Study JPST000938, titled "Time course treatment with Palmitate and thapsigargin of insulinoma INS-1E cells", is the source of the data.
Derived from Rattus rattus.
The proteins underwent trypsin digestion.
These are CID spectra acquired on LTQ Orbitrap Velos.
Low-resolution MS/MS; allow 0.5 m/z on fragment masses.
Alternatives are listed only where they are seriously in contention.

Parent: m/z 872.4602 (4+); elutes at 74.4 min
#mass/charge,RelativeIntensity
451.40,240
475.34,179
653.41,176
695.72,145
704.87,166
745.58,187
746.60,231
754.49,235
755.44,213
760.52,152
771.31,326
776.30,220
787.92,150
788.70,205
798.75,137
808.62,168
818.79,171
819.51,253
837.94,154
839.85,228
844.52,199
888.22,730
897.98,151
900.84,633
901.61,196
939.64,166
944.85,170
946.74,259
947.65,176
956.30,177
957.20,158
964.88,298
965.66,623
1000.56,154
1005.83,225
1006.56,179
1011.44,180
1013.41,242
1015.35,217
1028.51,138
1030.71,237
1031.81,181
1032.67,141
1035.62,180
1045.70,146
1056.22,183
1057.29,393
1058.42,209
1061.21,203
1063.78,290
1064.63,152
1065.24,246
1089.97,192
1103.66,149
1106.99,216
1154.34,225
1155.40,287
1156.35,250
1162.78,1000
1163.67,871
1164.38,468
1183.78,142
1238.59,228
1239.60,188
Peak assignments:
475.34 → y4+
695.72 → y13++
808.62 → y15++
888.22 → b14++
900.84 → y17++
1006.56 → y8+
1045.70 → b7-H2O+
1063.78 → b7+
1064.63 → b7+ isotope
1065.24 → y20++
1162.78 → b8+
1163.67 → b8+ isotope
Suggested sequence: [+304.2054]-LAEC[+57.0215]VSVVPVTVESPPEPGASAFRLDTAQR, very likely, 90%
Modified residues: an iTRAQ 8-plex tag on the N-terminus and carbamidomethylation on C4 | Elemental formula: C145[13C]7H248N41[15N]O49S | Precursor error: -0.4 ppm | Explained intensity: 30% | Bond coverage: 9 of 29 | Source protein: Docking protein 1 (Dok1, Q4QQV2) | Order not shown by the fragments: L1-V7, P9-V10, T11-E13, P16-E17, P18-A22, F23-D26, T27-R30